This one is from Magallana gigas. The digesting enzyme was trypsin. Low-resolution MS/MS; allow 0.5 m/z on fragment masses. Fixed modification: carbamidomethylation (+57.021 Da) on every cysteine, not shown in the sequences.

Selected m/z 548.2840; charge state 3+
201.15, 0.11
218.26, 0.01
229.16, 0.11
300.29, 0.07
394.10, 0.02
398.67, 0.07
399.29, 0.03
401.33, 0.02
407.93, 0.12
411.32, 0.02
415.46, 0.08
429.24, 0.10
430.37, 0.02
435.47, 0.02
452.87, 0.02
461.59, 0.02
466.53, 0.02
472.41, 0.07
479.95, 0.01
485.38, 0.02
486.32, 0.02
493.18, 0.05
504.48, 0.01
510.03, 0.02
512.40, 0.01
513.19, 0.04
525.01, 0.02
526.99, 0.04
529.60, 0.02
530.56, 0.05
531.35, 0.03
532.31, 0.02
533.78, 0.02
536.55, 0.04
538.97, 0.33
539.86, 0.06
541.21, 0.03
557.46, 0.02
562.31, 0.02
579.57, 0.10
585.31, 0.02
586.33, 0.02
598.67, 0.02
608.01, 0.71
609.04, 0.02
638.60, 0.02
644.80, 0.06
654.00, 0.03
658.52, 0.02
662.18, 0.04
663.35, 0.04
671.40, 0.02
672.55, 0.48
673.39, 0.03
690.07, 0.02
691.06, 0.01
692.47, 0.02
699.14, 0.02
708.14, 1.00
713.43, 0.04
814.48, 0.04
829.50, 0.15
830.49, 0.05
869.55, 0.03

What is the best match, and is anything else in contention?
DLAEGATRPGITQDAK 99%

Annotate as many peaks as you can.
829.50: y8 | 415.46: y8(2+) | 579.57: y11(2+) | 608.01: y12(2+) | 672.55: y13(2+) | 708.14: y14(2+) | 229.16: b2 | 300.29: b3 | 429.24: b4 | 486.32: b5 | 814.48: b8 | 407.93: b8(2+) | 713.43: b14(2+) | 201.15: a2 or y2-17 | 430.37: b4 M+1 | 830.49: y8 M+1